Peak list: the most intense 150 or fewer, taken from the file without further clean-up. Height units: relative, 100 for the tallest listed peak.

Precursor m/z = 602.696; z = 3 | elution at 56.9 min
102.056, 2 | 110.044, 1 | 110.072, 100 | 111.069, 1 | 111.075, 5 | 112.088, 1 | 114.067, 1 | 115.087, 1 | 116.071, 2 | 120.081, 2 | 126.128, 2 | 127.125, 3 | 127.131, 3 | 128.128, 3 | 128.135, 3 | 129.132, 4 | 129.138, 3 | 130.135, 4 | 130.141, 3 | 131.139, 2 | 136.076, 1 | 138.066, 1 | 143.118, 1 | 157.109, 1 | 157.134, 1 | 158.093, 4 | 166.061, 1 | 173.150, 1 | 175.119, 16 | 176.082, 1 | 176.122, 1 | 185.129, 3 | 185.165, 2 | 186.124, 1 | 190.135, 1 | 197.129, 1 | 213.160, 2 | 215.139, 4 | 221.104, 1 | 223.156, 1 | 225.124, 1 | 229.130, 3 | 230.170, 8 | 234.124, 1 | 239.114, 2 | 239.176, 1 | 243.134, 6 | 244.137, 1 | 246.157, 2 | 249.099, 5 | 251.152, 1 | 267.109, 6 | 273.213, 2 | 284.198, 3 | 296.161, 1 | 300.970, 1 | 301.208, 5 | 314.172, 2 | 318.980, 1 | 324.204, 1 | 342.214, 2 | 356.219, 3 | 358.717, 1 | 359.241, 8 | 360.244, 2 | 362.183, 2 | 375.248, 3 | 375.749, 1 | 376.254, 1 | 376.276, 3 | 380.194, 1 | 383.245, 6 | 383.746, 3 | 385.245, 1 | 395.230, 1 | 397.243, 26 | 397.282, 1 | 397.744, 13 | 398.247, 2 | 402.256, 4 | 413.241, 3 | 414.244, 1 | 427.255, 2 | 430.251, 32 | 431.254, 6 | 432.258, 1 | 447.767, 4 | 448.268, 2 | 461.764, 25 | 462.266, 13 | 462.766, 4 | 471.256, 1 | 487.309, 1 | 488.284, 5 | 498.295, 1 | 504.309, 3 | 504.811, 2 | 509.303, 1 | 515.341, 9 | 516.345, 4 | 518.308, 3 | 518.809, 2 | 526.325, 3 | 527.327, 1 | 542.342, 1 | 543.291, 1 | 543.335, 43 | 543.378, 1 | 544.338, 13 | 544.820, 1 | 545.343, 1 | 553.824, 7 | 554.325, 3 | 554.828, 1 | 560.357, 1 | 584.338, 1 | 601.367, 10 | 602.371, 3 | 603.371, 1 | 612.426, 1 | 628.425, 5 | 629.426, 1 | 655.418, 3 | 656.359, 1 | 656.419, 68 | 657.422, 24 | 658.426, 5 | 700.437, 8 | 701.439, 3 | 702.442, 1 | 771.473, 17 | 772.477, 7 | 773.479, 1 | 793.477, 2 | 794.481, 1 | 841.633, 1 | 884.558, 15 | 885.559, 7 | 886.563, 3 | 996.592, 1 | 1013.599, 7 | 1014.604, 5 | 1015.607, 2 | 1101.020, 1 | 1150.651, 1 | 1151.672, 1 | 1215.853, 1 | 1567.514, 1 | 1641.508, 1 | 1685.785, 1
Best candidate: (tmt)-AEILHEIAVLELAR (prob. 0.99)
Modifications: a TMT 6/10/11-plex tag on the N-terminus; Calculated mass: 1805.0614 Da; Share of listed intensity explained: 89%; Bonds covered: 12 of 13; From protein: Serine/threonine-protein kinase 17B (Stk17b, Q8BG48); Protein's organism: Mus musculus; Stretches of unproven order: V9-L10
Marked peaks:
  102.056 imm(E)
  110.072 imm(H)
  111.075 imm(H) iso1
  112.088 imm(R-NH3)
  126.128 reporter
  127.125 reporter
  127.131 reporter
  128.128 reporter
  128.135 reporter
  129.132 reporter
  129.138 reporter
  130.135 reporter
  130.141 reporter
  131.139 reporter
  157.109 y1-H2O
  157.134 internal-IA-CO
  158.093 y1-NH3
  175.119 y1
  176.122 y1 iso1
  185.129 internal-IA
  185.165 internal-VL-CO
  213.160 internal-VL
  215.139 internal-EI-CO
  223.156 internal-LH-CO
  225.124 internal-EI-H2O
  229.130 y2-NH3
  230.170 cleaved tag
  239.114 internal-HE-CO
  243.134 internal-EI
  244.137 internal-EI iso1
  246.157 y2
  249.099 internal-HE-H2O
  251.152 internal-LH
  267.109 internal-HE
  273.213 a1
  284.198 internal-IAV
  296.161 internal-EIA-H2O
  301.208 b1
  314.172 internal-EIA
  342.214 y3-NH3
  356.219 internal-EIL
  359.241 y3
  360.244 y3 iso1
  362.183 internal-LHE-H2O
  380.194 internal-LHE
  397.243 b5^2
  397.282 internal-IAVL
  397.744 b5^2 iso1
  398.247 b5^2 iso2
  402.256 a2
  413.241 internal-EIAV
  414.244 internal-EIAV iso1
  427.255 internal-LELA
  430.251 b2
  431.254 b2 iso1
  432.258 b2 iso2
  461.764 b6^2
  462.266 b6^2 iso1
  462.766 b6^2 iso2
  471.256 y4-NH3
  488.284 y4
  498.295 y9-H2O^2
  509.303 b7-H2O^2
  515.341 a3
  516.345 a3 iso1
  518.308 b7^2
  518.809 b7^2 iso1
  543.335 b3
  544.338 b3 iso1
  544.820 b8-H2O^2
  545.343 b3 iso2
  553.824 b8^2
  554.325 b8^2 iso1
  554.828 b8^2 iso2
  584.338 y5-NH3
  628.425 a4
  629.426 a4 iso1
  656.419 b4
  657.422 b4 iso1
  658.426 b4 iso2
  700.437 y6
  701.439 y6 iso1
  702.442 y6 iso2
  771.473 y7
  772.477 y7 iso1
  773.479 y7 iso2
  793.477 b5
  794.481 b5 iso1
  884.558 y8
  885.559 y8 iso1
  886.563 y8 iso2
  1013.599 y9
  1014.604 y9 iso1
  1015.607 y9 iso2
  1150.651 y10

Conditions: Organism of origin: Mus musculus. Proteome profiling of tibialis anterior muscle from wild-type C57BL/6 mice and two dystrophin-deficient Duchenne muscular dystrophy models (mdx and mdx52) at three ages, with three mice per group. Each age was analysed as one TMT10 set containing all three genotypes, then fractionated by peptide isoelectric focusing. Proteolytic enzyme: trypsin. Mass spectrometer: Q Exactive. Fragmentation method: HCD.